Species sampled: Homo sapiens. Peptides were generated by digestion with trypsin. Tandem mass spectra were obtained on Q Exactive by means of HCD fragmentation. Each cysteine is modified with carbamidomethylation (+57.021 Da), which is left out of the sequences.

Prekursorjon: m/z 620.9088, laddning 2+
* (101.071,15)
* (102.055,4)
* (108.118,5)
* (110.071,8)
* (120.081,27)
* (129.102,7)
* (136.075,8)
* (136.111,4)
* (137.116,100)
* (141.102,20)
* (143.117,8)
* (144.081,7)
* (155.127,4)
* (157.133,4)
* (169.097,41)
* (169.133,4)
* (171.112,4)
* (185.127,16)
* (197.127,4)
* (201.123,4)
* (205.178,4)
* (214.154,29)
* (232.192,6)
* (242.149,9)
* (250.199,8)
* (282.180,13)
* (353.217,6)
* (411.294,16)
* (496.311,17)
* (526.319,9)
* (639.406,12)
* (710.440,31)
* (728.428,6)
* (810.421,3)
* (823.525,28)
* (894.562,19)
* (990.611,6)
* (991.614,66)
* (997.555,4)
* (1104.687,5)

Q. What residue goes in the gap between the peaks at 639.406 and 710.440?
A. Taking the difference yields 71.034, in agreement with alanine (A), residue mass 71.037.

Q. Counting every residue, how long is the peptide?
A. The peptide is 11 residues long.

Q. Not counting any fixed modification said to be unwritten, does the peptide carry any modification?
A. Yes, report a heavy SILAC label on K1 and a heavy SILAC label on R11.

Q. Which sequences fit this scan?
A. K[+8.0142]LPAIALDLLR[+10.0083]
Confidence: 99%

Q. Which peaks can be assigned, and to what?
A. y1 at 185.13; b2-H2O at 232.19; b2 at 250.20; int. LPA at 282.18; int. PAIA at 353.22; y3 at 411.29; y9^2 at 496.31; y4 at 526.32; y5 at 639.41; y6 at 710.44; y7 at 823.53; y8 at 894.56; y9 at 991.61

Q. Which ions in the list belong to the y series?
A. y1, y3, y4, y5, y6, y7, y8 and y9.